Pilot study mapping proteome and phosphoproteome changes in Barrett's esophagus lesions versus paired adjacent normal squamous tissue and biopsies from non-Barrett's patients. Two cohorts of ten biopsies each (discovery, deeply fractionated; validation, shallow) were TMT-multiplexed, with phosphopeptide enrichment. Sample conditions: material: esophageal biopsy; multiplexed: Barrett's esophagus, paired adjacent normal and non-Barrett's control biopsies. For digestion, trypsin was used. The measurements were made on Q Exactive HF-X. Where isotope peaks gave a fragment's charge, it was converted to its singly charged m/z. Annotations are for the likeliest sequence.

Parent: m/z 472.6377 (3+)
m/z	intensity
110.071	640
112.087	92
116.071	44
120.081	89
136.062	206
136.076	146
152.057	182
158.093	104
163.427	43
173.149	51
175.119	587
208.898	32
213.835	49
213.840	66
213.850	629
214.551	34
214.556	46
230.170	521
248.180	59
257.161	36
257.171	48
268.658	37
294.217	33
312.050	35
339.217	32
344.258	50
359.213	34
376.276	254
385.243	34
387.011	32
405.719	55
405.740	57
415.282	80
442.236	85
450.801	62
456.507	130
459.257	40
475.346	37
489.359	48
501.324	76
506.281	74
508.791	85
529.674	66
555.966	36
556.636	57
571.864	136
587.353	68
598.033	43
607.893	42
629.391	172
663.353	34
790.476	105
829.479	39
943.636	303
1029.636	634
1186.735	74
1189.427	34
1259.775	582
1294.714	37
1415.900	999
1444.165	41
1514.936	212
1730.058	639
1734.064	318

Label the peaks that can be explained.
  175.12 y1
  587.35 y5
  829.48 y7
  294.22 b1^2
  415.28 b3^2
  450.80 b4^2
  1029.64 b5
  571.86 b6^2
  158.09 y1-17
  257.16 y2-17
  1415.90 prec
  112.09 R-17 immonium
  230.17 cleaved tag

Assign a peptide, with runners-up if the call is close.
[TMT6plex]-K[TMT6plex]IEAEIVR
ID confidence: high
Other possibilities: none

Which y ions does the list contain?
y1, y5 and y7.

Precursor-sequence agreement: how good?
theoretical_mz=472.6377; error=-0.1 ppm.